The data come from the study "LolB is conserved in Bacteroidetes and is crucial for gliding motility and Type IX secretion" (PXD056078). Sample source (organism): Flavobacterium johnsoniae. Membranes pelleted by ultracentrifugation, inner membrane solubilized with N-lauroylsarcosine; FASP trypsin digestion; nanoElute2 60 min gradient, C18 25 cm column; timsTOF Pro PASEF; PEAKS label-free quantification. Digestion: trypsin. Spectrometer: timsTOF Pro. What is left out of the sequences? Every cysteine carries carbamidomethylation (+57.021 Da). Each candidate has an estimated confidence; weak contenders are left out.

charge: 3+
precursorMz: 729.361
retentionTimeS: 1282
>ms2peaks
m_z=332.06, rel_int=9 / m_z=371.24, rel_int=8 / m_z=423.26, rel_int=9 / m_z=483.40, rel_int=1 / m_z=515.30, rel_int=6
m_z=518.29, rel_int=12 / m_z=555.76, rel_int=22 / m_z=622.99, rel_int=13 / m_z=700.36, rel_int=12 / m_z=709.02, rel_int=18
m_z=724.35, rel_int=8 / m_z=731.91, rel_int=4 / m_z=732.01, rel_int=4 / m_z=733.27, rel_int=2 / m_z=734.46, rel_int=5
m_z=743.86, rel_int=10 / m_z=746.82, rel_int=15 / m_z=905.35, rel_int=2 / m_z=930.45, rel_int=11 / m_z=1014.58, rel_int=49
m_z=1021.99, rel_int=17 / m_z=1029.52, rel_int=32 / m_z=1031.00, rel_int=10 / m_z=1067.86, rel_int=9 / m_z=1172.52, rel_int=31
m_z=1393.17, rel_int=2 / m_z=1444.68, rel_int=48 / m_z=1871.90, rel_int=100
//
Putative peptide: KWVTENKKPDGSDYDIYK (60%) / other (40%)
Peak labels: y3 (423.26), y10 (1172.52), y16 (1871.90), b4 (515.30), b8 (1014.58), b16-NH3^2 (930.45), int(NKK) (371.24)